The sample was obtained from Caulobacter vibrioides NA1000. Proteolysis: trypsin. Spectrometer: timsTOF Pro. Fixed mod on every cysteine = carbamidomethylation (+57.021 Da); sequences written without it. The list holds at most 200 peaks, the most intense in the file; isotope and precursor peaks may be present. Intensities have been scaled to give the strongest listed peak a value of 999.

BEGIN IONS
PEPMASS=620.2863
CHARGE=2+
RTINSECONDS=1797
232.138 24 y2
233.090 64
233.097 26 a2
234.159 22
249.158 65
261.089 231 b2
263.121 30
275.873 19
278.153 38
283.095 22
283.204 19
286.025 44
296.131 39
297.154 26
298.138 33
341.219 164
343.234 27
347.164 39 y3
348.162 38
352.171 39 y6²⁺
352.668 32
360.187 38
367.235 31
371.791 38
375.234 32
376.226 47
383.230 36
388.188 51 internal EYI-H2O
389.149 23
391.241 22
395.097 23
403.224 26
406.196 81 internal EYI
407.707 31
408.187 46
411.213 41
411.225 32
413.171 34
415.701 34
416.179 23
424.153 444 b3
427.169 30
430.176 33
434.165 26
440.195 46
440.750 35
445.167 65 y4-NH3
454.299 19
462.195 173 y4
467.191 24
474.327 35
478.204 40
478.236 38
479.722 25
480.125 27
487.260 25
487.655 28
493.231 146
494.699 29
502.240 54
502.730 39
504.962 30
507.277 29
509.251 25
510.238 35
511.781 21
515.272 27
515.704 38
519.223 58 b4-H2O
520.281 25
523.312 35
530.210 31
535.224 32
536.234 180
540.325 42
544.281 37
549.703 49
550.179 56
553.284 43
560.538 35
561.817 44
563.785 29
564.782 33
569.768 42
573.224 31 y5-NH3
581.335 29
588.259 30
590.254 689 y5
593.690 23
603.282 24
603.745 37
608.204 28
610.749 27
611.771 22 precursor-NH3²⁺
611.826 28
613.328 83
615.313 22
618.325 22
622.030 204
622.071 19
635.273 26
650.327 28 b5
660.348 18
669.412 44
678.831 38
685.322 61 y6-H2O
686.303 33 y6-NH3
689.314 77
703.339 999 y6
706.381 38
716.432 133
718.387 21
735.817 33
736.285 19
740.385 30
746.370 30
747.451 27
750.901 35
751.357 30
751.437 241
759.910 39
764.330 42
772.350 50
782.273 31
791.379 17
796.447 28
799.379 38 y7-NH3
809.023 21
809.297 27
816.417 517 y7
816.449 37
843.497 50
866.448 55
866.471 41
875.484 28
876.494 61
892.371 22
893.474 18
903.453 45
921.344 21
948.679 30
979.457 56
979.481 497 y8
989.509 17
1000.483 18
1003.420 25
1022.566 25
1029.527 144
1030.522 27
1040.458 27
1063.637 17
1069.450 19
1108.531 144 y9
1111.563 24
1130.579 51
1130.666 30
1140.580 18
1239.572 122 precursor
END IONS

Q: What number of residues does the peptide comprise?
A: 10 residues long.

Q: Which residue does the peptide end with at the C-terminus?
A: Arginine, written R.

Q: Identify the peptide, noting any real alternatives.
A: {"MEYILQDDGR": 0.99}

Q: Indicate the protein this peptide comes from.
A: Beta-xylanase (CCNA_03137, A0A0H3CBI1), residues 74 to 83.

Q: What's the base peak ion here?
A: Peak at m/z 703.339, assigned y6: the last 6 residues (LQDDGR), charge 1+.

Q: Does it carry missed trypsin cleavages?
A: No, none.

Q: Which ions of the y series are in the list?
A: y2, y3, y4, y5, y6, y7, y8 and y9.